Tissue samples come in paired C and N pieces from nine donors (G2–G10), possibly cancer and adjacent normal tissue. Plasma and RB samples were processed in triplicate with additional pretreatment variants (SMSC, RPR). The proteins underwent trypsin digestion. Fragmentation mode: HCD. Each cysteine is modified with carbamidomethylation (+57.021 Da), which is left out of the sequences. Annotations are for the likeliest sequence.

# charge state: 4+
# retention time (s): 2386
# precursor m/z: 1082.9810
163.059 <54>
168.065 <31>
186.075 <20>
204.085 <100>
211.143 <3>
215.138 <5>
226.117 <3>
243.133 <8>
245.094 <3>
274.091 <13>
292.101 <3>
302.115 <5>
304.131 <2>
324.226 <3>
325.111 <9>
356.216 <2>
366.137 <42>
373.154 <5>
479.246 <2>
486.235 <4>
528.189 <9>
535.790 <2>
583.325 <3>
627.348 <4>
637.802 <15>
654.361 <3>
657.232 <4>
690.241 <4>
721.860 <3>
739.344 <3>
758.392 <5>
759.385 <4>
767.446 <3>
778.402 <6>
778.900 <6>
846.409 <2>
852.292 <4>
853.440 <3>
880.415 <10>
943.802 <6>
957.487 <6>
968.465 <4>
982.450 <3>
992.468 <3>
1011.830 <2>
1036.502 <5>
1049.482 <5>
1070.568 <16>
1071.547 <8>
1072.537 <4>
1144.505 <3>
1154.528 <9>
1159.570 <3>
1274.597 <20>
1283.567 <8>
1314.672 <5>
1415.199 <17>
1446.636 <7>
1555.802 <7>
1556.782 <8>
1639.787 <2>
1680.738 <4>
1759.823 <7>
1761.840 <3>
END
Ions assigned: y8 (846.409); b3 (304.131); b6 (627.348); b7 (758.392); b9 (957.487); b10 (1070.568); b12 (1314.672); b15 (1555.802); HexNAc-2H2O oxonium (168.065); HexNAc-H2O oxonium (186.075); HexNAc oxonium (204.085); HexHexNAc oxonium (366.137); Hex2HexNAc oxonium (528.189); Y5^4 (880.415); Y1^3 (943.802); Y1^2 (1415.199); Y5^2 (1759.823); internal-PL (211.143); internal-PQ (226.117); internal-PM(+15.99) (245.094); internal-PM(+15.99)G (302.115); internal-PLL (324.226); internal-PM(+15.99)GA (373.154); internal-PM(+15.99)GAL (486.235); internal-PLLMQ (583.325); internal-PLLMQA (654.361)
Peptide call: MATPLLMQALPM(+15.99)GALPQGPMQNATK plus an N-glycan near 1703 Da; its composition is open
Certainty: 90%